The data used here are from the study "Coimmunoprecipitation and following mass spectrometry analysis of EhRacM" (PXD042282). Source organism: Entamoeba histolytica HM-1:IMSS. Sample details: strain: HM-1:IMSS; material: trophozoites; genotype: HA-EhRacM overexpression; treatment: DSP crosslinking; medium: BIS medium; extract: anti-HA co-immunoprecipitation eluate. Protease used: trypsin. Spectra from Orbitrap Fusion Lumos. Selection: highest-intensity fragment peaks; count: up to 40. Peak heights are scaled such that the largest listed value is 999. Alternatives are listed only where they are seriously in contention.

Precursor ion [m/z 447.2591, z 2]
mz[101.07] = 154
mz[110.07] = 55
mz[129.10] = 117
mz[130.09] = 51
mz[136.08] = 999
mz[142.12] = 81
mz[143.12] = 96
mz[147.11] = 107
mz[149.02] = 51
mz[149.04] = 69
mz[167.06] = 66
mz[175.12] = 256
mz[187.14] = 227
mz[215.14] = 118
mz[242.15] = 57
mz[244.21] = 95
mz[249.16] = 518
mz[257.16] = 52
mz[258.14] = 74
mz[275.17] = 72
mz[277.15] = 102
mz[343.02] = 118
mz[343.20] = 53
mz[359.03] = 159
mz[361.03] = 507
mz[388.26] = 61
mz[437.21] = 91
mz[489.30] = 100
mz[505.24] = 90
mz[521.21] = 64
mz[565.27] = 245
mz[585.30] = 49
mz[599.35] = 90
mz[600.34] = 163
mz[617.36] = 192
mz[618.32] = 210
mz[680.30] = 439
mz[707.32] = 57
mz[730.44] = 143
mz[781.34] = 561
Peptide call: YLQTLQK
Estimated confidence: almost certain
Close rivals: -
Modified residues: none
Formula: C41H68N10O12
Error: +2.0 ppm
Share of listed intensity explained: 45%
Backbone bonds with an ion: 6 of 6
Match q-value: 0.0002
Protein match: Glycosyltransferase, putative (EHI_085980, C4M353)
Species: Entamoeba histolytica
Precursor neutral mass: 892.504 Da
Fragment ions:
- Q immonium, 101.07
- y1-H2O, 129.10
- y1-NH3, 130.09
- Y immonium, 136.08
- y1, 147.11
- a2, 249.16
- y2-H2O, 257.16
- y2-NH3, 258.14
- y2, 275.17
- b2, 277.15
- int. LQT, 343.20
- y3, 388.26
- y4, 489.30
- y5-H2O, 599.35
- y5-NH3, 600.34
- y5, 617.36
- y6, 730.44
Apparently also in the isolation window: ITDQFDR [z=2] - y1 175.12, b2 215.14, y3 437.21, y4 565.27, y5 680.30, y6 781.34